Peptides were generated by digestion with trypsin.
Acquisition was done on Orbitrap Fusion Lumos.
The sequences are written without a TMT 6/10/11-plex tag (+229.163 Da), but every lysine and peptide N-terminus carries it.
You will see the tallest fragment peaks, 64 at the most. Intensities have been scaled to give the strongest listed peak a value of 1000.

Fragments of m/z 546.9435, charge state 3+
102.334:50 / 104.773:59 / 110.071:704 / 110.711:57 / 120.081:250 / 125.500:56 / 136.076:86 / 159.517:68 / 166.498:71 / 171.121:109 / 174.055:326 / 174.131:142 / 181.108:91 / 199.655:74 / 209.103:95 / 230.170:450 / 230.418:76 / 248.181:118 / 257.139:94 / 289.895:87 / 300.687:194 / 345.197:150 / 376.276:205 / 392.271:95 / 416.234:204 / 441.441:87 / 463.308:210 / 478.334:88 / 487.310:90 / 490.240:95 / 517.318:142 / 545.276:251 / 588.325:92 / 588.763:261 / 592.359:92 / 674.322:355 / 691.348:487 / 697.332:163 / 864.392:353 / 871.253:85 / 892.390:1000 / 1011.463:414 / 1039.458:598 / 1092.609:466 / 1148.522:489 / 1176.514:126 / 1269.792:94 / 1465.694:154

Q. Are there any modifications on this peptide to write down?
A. Yes, namely dioxidation on W5.

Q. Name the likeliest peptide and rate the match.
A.
1) DAEEW[+31.9898]FHSK - 90%

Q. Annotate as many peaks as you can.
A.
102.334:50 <n/a> / 104.773:59 <n/a> / 110.071:704 <H immonium> / 110.711:57 <n/a> / 120.081:250 <F immonium> / 125.500:56 <n/a> / 136.076:86 <n/a> / 159.517:68 <n/a> / 166.498:71 <n/a> / 171.121:109 <n/a> / 174.055:326 <n/a> / 174.131:142 <n/a> / 181.108:91 <n/a> / 199.655:74 <n/a> / 209.103:95 <n/a> / 230.170:450 <tag ion> / 230.418:76 <n/a> / 248.181:118 <n/a> / 257.139:94 <n/a> / 289.895:87 <n/a> / 300.687:194 <y(3)²⁺> / 345.197:150 <b(1)> / 376.276:205 <y(1)> / 392.271:95 <n/a> / 416.234:204 <b(2)> / 441.441:87 <n/a> / 463.308:210 <y(2)> / 478.334:88 <n/a> / 487.310:90 <n/a> / 490.240:95 <n/a> / 517.318:142 <n/a> / 545.276:251 <b(3)> / 588.325:92 <n/a> / 588.763:261 <b(7)²⁺> / 592.359:92 <n/a> / 674.322:355 <b(4)> / 691.348:487 <n/a> / 697.332:163 <n/a> / 864.392:353 <a(5)> / 871.253:85 <n/a> / 892.390:1000 <b(5)> / 1011.463:414 <a(6)> / 1039.458:598 <b(6)> / 1092.609:466 <n/a> / 1148.522:489 <a(7)> / 1176.514:126 <b(7)> / 1269.792:94 <n/a> / 1465.694:154 <n/a>

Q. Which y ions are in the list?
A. y1, y2 and y3.

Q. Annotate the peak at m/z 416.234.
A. m/z 416.234 corresponds to b(2), i.e. the first 2 residues (DA), charge 1+.

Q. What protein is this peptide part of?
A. Keratin 13 (KRT15, A0A8C0S955), residues 310 to 318.